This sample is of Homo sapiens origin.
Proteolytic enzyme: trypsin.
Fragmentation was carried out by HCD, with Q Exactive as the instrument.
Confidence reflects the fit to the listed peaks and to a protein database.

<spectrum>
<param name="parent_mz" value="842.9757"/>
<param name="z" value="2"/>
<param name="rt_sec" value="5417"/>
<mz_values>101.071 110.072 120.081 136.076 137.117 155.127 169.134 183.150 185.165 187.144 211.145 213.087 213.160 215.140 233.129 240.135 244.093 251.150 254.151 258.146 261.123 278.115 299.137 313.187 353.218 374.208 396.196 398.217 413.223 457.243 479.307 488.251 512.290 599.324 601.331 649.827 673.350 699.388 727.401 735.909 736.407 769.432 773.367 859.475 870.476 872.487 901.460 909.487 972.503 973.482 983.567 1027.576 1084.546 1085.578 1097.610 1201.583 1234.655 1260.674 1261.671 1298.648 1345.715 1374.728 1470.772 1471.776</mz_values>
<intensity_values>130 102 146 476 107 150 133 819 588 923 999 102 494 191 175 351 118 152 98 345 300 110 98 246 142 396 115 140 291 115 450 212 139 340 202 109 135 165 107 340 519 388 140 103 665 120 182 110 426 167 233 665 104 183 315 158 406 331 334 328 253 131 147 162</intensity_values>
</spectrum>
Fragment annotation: 187.144 = a2, 870.476 = y9, 736.407 = y14++ isotope, 136.076 = immonium Y, 374.208 = internal PLY, 769.432 = y8, 240.135 = internal GLS-H2O, 258.146 = internal GLS, 599.324 = y6, 735.909 = y14++, 1261.671 = y12 isotope, 1260.674 = y12, 1097.610 = y11, 413.223 = y4, 983.567 = y10, 488.251 = internal PLYN, 215.140 = b2, 155.127 = y1, 512.290 = y5, 396.196 = y4-NH3, 137.117 = y1-H2O, 727.401 = y14-NH3++
Peptide: TIPLYNLTGLSVSNGK(+8) (confident)
Monoisotopic mass: 1683.9287 Da; Precursor mass error: +4.8 ppm; Intensity explained: 42%; Cleavages seen: 10 of 15; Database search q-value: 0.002; From protein: Unconventional myosin-Id (MYO1D, O94832); Protein positions: 898-913; Protein's organism: Homo sapiens